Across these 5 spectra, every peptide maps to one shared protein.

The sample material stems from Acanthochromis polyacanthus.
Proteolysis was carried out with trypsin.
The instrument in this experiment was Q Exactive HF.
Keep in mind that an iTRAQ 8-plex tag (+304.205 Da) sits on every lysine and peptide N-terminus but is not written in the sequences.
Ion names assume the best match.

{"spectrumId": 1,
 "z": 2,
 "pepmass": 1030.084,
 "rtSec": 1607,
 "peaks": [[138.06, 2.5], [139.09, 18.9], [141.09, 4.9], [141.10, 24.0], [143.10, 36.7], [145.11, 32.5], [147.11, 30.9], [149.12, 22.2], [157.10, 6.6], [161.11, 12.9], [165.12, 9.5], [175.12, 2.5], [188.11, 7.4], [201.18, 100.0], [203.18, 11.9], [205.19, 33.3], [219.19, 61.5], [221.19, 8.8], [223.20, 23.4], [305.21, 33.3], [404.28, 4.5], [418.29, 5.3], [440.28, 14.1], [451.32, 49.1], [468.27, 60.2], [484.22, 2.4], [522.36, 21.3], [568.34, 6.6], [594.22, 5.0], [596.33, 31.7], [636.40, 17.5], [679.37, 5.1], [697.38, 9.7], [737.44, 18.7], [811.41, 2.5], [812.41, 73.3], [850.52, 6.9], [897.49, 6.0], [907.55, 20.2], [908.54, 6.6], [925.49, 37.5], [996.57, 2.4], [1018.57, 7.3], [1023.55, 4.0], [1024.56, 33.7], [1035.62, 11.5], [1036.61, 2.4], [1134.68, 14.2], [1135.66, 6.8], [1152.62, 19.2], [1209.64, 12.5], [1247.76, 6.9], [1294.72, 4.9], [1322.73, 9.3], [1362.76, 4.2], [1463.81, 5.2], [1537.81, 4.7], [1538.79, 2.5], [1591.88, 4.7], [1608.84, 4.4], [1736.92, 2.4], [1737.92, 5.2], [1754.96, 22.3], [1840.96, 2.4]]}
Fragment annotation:
cleaved tag	305.21
a(1)+	440.28
y(1)+	451.32
b(1)+	468.27
y(2)+	522.36
a(2)+	568.34
b(2)+	596.33
y(3)+	636.40
b(3)-H2O+	679.37
b(3)+	697.38
y(4)+	737.44
b(4)+	812.41
y(5)+	850.52
a(5)+	897.49
y(6)+	907.55
b(5)+	925.49
a(6)+	996.57
y(7)-NH3+	1018.57
b(6)+	1024.56
y(7)+	1035.62
y(8)+	1134.68
b(7)+	1152.62
b(8)+	1209.64
y(9)+	1247.76
a(9)+	1294.72
b(9)+	1322.73
b(11)+	1537.81
y(12)+	1591.88
b(12)+	1608.84
Candidate: YQTDIVQGLTNAK (99%)

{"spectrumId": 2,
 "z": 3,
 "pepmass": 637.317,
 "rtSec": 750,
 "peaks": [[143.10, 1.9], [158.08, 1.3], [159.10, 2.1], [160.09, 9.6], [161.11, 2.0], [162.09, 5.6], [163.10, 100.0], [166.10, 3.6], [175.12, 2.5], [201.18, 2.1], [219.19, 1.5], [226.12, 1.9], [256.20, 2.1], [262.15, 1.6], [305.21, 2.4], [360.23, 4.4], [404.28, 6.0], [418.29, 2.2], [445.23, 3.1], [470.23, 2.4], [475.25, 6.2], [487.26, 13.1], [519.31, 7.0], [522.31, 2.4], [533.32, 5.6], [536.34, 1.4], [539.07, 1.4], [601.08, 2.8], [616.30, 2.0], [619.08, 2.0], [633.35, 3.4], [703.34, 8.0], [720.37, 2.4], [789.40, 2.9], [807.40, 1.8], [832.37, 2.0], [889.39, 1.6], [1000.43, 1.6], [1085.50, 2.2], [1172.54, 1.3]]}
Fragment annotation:
y(1)+	175.12
y(2)+	262.15
b(1)+	404.28
y(4)-NH3+	470.23
y(4)+	487.26
b(2)+	519.31
y(5)+	616.30
b(3)+	633.35
y(6)+	703.34
b(4)+	720.37
b(5)-H2O+	789.40
b(5)+	807.40
y(7)+	832.37
y(8)+	889.39
y(10)-H2O+	1085.50
y(11)-H2O+	1172.54
Candidate: VDNSSLTGESEPQSR (99%)

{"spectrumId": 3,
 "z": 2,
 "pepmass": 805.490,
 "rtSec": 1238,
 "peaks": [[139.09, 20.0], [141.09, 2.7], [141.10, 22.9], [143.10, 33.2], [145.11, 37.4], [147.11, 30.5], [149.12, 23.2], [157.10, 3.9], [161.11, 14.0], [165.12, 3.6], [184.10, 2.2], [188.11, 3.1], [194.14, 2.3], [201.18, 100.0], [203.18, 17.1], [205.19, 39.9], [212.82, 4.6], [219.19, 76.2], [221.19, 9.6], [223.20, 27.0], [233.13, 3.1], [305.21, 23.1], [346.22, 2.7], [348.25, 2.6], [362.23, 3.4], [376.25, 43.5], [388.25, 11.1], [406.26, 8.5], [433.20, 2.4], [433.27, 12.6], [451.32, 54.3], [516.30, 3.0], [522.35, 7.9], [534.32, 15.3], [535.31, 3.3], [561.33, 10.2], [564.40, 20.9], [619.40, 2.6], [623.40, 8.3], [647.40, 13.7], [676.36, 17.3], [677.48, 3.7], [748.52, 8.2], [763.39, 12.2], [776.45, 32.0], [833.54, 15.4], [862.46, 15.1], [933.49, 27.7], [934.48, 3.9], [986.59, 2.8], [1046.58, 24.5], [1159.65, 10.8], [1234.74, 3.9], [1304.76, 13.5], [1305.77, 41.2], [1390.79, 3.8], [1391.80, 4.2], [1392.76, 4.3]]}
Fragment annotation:
cleaved tag	305.21
a(1)+	348.25
b(1)+	376.25
b(2)+	433.27
y(1)+	451.32
b(3)+	561.33
y(2)+	564.40
b(4)+	676.36
y(3)+	677.48
y(4)+	748.52
b(5)+	763.39
b(6)+	862.46
b(7)+	933.49
b(8)+	1046.58
b(9)+	1159.65
y(9)+	1234.74
Candidate: AGQDSVAILK (99%)
Likely also present: TQLEPLTAK [z=2] - y(2)+ 522.35, b(2)+ 534.32, y(3)+ 623.40, b(3)+ 647.40, b(4)+ 776.45, y(5)+ 833.54, b(6)+ 986.59

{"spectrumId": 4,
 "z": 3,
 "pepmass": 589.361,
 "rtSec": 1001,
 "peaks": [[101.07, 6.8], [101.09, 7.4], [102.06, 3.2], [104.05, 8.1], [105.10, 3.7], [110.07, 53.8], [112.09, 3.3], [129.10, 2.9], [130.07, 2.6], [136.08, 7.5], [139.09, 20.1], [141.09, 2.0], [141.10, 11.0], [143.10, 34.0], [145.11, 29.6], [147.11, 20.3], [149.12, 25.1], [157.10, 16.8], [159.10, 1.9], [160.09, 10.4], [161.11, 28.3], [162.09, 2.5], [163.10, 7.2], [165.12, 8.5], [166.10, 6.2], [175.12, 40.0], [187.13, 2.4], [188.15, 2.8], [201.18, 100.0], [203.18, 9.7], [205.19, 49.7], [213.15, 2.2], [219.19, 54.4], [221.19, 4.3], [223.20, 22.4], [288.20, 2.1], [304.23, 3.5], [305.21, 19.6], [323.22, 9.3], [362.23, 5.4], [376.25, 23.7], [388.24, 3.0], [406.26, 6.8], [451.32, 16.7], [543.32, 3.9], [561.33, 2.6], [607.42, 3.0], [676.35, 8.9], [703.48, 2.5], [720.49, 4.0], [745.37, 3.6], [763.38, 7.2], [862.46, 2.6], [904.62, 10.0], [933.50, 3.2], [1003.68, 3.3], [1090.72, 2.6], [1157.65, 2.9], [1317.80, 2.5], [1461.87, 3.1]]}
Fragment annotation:
Q immonium	101.07
R-NH3 immonium	112.09
y(1)+	175.12
b(1)+	376.25
b(3)-H2O+	543.32
b(3)+	561.33
y(2)+	607.42
b(4)+	676.35
y(3)-NH3+	703.48
y(3)+	720.49
b(5)-H2O+	745.37
b(5)+	763.38
b(6)+	862.46
y(5)+	904.62
b(7)+	933.50
y(6)+	1003.68
y(7)+	1090.72
Candidate: AGQDSVAILKR (99%)

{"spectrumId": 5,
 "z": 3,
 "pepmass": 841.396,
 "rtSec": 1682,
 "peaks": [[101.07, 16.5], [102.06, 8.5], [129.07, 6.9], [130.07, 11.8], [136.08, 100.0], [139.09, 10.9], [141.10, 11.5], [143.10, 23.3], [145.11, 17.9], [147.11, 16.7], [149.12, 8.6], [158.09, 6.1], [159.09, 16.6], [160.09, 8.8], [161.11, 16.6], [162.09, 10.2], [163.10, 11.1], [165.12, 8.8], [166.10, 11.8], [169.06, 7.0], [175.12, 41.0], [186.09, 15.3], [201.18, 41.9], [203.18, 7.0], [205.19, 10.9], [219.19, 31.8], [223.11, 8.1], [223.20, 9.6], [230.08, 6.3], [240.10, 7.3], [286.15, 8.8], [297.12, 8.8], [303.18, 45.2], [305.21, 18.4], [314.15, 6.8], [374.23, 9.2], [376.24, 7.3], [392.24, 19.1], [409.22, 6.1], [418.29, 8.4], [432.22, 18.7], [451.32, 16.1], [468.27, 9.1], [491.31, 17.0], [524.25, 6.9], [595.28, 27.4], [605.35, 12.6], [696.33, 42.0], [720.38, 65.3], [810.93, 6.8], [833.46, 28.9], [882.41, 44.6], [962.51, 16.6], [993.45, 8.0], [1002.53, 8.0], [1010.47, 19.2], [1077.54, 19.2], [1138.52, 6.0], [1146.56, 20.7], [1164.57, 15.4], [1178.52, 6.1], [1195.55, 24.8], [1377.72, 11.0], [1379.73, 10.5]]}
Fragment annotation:
Q immonium	101.07
E immonium	102.06
Y immonium	136.08
y(1)-NH3+	158.09
W immonium	159.09
y(1)+	175.12
GQ internal	186.09
ND internal	230.08
y(2)-NH3+	286.15
y(2)+	303.18
cleaved tag	305.21
GQQ internal	314.15
b(1)+	392.24
y(3)+	432.22
b(2)+	491.31
y(4)+	595.28
b(3)+	605.35
y(5)+	696.33
b(4)+	720.38
b(5)+	833.46
y(6)+	882.41
b(6)+	962.51
y(7)-NH3+	993.45
y(7)+	1010.47
b(7)+	1077.54
y(8)+	1138.52
b(8)-H2O+	1146.56
b(8)+	1164.57
y(9)-NH3+	1178.52
y(9)+	1195.55
Candidate: SVNDLEDSYGQQWTYEQR (99%)

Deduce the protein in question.
Sodium/potassium-transporting ATPase subunit alpha (A0A3Q1G984).

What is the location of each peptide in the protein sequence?
YQTDIVQGLTNAK (42-54), VDNSSLTGESEPQSR (200-214), AGQDSVAILK (422-431), AGQDSVAILKR (422-432), SVNDLEDSYGQQWTYEQR (881-898).

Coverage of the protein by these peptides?
Residue count: 57 covered of 1010 total (6%).